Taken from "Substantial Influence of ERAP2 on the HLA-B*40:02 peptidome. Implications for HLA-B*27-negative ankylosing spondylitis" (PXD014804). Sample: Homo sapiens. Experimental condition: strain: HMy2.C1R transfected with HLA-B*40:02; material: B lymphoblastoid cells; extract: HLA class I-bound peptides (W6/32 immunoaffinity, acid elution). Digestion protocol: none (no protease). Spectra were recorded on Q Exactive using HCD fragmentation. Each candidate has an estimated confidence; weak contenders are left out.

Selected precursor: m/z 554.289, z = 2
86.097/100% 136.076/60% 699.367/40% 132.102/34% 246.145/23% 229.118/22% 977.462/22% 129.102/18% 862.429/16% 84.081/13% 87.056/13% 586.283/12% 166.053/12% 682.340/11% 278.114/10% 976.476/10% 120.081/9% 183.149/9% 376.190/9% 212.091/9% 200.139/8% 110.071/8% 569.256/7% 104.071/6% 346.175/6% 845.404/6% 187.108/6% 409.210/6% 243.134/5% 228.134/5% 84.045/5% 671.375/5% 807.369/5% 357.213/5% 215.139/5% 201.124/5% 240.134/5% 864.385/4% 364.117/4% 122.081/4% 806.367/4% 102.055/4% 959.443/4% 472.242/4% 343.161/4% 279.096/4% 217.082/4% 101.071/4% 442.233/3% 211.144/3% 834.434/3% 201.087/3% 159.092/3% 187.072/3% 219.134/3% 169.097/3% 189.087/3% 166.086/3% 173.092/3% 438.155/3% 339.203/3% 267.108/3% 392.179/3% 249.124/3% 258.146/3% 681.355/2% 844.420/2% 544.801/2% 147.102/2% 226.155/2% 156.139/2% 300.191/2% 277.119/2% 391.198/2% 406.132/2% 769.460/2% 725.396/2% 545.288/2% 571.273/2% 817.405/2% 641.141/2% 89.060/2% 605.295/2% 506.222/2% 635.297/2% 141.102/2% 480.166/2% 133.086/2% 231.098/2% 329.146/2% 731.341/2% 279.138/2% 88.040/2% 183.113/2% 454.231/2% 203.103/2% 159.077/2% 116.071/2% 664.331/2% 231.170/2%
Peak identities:
132.102: y1
246.145: y2
409.210: y3
258.146: b2
357.213: b3
472.242: b4
586.283: b5
699.367: b6
862.429: b7
976.476: b8
228.134: y2-H2O
229.118: y2-NH3
391.198: y3-H2O
392.179: y3-NH3
240.134: b2-H2O
339.203: b3-H2O
454.231: b4-H2O
569.256: b5-NH3
681.355: b6-H2O
682.340: b6-NH3
844.420: b7-H2O
845.404: b7-NH3
959.443: b8-NH3
671.375: a6
834.434: a7
545.288: prec-H2O++
278.114: int YN
329.146: int VDN
343.161: int DNL
442.233: int VDNL
506.222: int DNLY
84.045: imm. E-H2O
84.081: imm. K-NH3
86.097: imm. L/I
87.056: imm. N
88.040: imm. D
102.055: imm. E
136.076: imm. Y
Proposed peptides:
#1 KEVDNLYNI, very high
Modified residues: none
Monoisotopic mass: 1106.5608 Da
Share of listed intensity explained: 64%
From protein: Borealin (CDCA8, Q53HL2)
Position in protein: 48-56
Species: Homo sapiens
Measured neutral mass: 1106.563 Da